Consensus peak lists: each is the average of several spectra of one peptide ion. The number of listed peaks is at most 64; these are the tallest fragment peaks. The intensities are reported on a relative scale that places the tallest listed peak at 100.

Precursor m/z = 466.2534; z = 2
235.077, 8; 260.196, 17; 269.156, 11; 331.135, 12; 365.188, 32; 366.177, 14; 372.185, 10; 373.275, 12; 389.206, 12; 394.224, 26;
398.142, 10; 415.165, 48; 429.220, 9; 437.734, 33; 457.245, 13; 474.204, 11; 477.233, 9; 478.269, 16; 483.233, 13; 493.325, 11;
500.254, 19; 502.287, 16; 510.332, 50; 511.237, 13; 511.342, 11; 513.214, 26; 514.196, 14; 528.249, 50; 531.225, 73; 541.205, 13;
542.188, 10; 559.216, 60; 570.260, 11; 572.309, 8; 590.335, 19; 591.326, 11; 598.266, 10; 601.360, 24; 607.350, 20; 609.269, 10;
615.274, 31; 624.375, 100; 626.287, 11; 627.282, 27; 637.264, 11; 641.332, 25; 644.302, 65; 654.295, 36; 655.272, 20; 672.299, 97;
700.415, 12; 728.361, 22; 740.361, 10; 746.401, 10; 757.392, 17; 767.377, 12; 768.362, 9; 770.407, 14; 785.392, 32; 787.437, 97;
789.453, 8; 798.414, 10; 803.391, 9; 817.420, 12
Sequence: GSYNHLIK
Assignment confidence: confident
Other possibilities: none in contention
PTMs: none
Formula: C42H66N12O12
Order not fixed by the main ion series: none
Interpreted peaks: y2 (260.196) | y3 (373.275) | y4 (510.332) | y5 (624.375) | y6 (787.437) | y6^2+ (394.224) | y7^2+ (437.734) | b5 (559.216) | b6 (672.299) | b7 (785.392) | y5-NH3 (607.350) | y6-NH3 (770.407) | y7-NH3^2+ (429.220) | b5-H2O (541.205) | b5-NH3 (542.188) | b6-H2O (654.295) | b6-NH3 (655.272) | b7-H2O (767.377) | b7-NH3 (768.362) | a5 (531.225) | a6 (644.302) | a7 (757.392) | precursor-H2O^2+ (457.245) | internal NHL (365.188) | internal YNH (415.165) | internal NHLI (478.269) | internal YNHL (528.249) | y4 M+1 (511.342)

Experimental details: Material from Zea mays was analysed. Note that fragmentation was by CID.